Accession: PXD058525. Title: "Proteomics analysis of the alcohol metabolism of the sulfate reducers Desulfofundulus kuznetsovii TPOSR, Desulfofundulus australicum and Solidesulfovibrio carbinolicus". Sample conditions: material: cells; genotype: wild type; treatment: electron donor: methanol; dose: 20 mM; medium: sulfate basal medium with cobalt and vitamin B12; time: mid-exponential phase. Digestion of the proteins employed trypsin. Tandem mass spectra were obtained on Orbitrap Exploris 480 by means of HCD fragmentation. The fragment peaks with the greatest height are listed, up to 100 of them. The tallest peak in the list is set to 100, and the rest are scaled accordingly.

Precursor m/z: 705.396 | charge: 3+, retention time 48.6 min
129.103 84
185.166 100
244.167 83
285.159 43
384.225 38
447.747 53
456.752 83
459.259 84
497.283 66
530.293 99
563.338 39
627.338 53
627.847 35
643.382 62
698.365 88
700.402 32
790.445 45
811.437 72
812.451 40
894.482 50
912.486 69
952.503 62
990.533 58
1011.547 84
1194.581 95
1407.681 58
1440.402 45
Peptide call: RLNDQAITVLEAFLASQPK - 99%
Modified residues: none; Formula: C94H156N26O29; Matched intensity: 68%; Bonds covered: 11 of 18; Measured neutral mass: 2113.166 Da
Fragment ions: y1-H2O at 129.103 | y2 at 244.167 | b8-H2O²⁺ at 447.747 | b8²⁺ at 456.752 | y4 at 459.259 | b9-H2O²⁺ at 497.283 | y5 at 530.293 | b11²⁺ at 627.338 | y6 at 643.382 | b6 at 698.365 | y13-NH3²⁺ at 700.402 | y7 at 790.445 | b7 at 811.437 | b8-H2O at 894.482 | b8 at 912.486 | y9 at 990.533 | b9 at 1011.547